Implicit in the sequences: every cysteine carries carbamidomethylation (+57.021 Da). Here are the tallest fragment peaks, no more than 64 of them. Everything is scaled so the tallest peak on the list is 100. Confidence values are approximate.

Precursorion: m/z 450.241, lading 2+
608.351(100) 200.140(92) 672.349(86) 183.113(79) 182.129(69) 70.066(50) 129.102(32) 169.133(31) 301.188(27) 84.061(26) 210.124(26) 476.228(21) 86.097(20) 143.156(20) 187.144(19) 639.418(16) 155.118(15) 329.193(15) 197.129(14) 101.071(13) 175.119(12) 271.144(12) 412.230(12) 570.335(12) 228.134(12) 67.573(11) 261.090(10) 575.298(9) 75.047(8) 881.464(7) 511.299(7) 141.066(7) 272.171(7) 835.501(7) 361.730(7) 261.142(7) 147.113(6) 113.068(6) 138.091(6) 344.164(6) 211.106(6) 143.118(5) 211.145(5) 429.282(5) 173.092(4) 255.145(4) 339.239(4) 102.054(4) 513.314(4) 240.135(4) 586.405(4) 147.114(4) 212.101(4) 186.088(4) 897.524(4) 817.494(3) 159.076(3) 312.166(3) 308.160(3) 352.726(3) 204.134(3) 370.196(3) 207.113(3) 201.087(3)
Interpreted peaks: y(1) at 175.119 | y(2) at 272.171 | y(3) at 329.193 | y(4) at 476.228 | y(5) at 575.298 | y(6) at 672.349 | b(2) at 228.134 | y(2)-NH3 at 255.145 | y(3)-NH3 at 312.166 | y(4)-CH4SO at 412.230 | y(5)-CH4SO at 511.299 | y(6)-CH4SO at 608.351 | b(2)-H2O at 210.124 | b(2)-NH3 at 211.106 | b(3)-NH3 at 308.160 | a(1) at 101.071 | a(2) at 200.140 | int(PVM[+15.9949]) at 344.164 | immonium P at 70.066
First choice: QVPVM[+15.9949]GPR (almost certain, 99%)
Formula: C38H66N12O11S | Calculated monoisotopic mass: 898.4695 Da

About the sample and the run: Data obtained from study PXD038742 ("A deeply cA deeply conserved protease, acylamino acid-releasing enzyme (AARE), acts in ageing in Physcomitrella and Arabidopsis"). Conditions of this sample: organism: Physcomitrella patens. The peptides result from digestion with trypsin. MS/MS acquired on Q Exactive.